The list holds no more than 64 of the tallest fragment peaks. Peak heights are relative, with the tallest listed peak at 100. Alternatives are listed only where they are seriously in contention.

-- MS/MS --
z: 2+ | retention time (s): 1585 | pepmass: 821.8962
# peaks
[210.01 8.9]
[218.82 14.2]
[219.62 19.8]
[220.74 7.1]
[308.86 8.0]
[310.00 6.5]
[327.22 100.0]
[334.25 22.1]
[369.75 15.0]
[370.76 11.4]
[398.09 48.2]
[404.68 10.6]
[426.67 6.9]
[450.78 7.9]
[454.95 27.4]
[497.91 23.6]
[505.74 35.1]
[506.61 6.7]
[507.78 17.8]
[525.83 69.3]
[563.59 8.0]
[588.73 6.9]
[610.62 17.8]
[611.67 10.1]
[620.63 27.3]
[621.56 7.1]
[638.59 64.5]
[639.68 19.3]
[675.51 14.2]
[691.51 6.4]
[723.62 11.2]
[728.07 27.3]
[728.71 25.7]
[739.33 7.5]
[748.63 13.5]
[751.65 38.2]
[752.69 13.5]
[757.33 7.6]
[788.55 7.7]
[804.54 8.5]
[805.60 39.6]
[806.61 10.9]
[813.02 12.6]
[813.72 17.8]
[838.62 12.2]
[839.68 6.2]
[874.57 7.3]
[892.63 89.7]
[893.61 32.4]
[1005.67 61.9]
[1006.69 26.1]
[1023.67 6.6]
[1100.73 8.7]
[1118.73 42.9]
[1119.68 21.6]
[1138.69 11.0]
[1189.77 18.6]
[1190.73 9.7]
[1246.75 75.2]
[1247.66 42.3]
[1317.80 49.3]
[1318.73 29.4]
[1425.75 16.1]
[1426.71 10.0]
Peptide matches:
* MGHAGALISGGADTADAK	confident, 99%
Modified residues: none; Theoretical neutral mass: 1641.7781 Da; Precursor mass error: -0.1 ppm; Backbone bonds with an ion: 13 of 17; Neutral mass: 1641.778 Da; Order not fixed by the main ion series: M1-G2, T14-D16, A17-K18
Assignments:
505.74 → y5
506.61 → y5 isotope
610.62 → a7
620.63 → y6 or b7-H2O
638.59 → b7
639.68 → b7 isotope
691.51 → y7
723.62 → a8
728.07 → y16 2+
748.63 → y8
751.65 → b8
752.69 → b8 isotope
788.55 → y9-NH3
805.60 → y9
806.61 → y9 isotope
813.02 → parent-H2O 2+
838.62 → b9
839.68 → b9 isotope
874.57 → y10-H2O
892.63 → y10
893.61 → y10 isotope
1005.67 → y11
1006.69 → y11 isotope
1023.67 → b12
1100.73 → y12-H2O
1118.73 → y12
1119.68 → y12 isotope
1138.69 → b13
1189.77 → y13
1190.73 → y13 isotope
1246.75 → y14
1247.66 → y14 isotope
1317.80 → y15
1318.73 → y15 isotope
1425.75 → b16
1426.71 → b16 isotope

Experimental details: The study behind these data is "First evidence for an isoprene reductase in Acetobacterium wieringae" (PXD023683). Sample conditions: organism: enrichment culture (Acetobacterium wieringae and Comamonas sp.); material: cells; medium: H2/bicarbonate minimal medium; treatment: no isoprene; time: 10 days. Peptides were generated by digestion with trypsin. Fragment spectra were generated by HCD and measured on Orbitrap Fusion Lumos. MS2 resolution: low (0.5 m/z tolerance).